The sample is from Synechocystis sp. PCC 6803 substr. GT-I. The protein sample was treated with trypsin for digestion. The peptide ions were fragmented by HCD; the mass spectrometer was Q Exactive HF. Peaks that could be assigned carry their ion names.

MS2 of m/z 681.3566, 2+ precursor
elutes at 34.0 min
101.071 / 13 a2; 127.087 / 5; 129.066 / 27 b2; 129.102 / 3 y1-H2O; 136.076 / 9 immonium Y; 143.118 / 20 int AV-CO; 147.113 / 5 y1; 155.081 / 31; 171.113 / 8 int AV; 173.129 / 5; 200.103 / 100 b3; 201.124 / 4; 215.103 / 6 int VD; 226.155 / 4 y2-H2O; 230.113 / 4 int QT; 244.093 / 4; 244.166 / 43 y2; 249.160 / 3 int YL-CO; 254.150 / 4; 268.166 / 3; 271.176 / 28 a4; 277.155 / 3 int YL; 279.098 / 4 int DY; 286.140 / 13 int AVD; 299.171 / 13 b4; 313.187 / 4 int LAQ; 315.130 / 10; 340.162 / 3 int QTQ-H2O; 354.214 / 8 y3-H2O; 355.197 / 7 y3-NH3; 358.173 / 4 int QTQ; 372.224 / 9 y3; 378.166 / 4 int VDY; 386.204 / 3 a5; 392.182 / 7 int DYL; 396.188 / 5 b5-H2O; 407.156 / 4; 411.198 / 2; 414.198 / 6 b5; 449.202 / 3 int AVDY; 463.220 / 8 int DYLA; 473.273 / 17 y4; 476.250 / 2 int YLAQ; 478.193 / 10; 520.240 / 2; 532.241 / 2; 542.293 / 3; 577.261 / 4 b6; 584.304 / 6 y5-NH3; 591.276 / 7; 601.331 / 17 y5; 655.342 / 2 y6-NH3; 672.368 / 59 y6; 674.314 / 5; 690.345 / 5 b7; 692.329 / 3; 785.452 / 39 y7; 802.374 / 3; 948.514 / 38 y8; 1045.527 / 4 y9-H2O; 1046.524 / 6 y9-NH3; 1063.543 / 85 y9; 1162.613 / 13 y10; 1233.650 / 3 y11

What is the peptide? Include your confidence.
GAAVDYLAQTQPK
Estimated probability: 99%

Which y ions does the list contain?
y1, y2, y3, y4, y5, y6, y7, y8, y9, y10 and y11.